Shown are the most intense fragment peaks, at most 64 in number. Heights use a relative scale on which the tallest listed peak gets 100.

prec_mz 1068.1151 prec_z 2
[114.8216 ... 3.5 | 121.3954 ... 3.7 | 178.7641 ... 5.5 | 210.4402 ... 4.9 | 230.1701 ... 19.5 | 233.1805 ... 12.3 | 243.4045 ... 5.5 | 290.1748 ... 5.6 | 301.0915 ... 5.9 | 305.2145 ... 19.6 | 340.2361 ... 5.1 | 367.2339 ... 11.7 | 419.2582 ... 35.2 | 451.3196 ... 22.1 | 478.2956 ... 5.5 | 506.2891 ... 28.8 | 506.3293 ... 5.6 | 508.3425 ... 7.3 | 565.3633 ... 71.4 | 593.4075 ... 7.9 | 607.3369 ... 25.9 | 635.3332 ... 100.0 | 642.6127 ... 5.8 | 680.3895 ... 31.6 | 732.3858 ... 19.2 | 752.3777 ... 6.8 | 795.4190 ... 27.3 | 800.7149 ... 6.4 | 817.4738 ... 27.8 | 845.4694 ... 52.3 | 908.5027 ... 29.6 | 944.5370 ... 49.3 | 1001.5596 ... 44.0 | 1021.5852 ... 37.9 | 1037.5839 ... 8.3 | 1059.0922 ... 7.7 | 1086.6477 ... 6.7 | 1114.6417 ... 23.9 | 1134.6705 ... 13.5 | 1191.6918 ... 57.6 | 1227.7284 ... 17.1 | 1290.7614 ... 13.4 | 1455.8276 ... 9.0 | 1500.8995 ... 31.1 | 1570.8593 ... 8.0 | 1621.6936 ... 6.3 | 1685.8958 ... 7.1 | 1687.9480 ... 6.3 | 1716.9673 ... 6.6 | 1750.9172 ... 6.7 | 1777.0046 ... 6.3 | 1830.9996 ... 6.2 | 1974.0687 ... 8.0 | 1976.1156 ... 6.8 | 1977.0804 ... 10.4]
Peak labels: 451.3196 = y1 +K(tmtpro), 508.3425 = y2 +G, 565.3633 = y3 +G, 680.3895 = y4 +N(deam), 795.4190 = y5 +D, 908.5027 = y6 +L, 1021.5852 = y7 +I, 1134.6705 = y8 +I, 1191.6918 = y9 +G, 1290.7614 = y10 +V, 1500.8995 = y12 +PL, 1716.9673 = y14 +SE, 419.2582 = b1 +(tmtpro)-N, 506.2891 = b2 +S, 635.3332 = b3 +E, 732.3858 = b4 +P, 845.4694 = b5 +L, 944.5370 = b6 +V, 1001.5596 = b7 +G, 1114.6417 = b8 +I, 1227.7284 = b9 +I, 1455.8276 = b11 +LD, 1570.8593 = b12 +N(deam), 478.2956 = a2, 607.3369 = a3, 817.4738 = a5, 1086.6477 = a8, 367.2339 = int(PLVG), 305.2145 = tag ion
Rank 1: (tmtpro)-NSEPLVGIILDN(deam)GGK(tmtpro), 0.99
Modifications: a TMTpro tag on the N-terminus, deamidation on N12 and a TMTpro tag on K15
Share of listed intensity explained: 82%
Protein's organism: Mus musculus
Observed mass: 2134.216 Da

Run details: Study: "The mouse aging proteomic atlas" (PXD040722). Taxon: Mus musculus. Sample details: strain: C57BL/6J; genotype: wild type; mixed in run: ages 6, 15, 24 and 30 months. The proteins had been digested by trypsin. What were the spectra measured on? Orbitrap Fusion Lumos.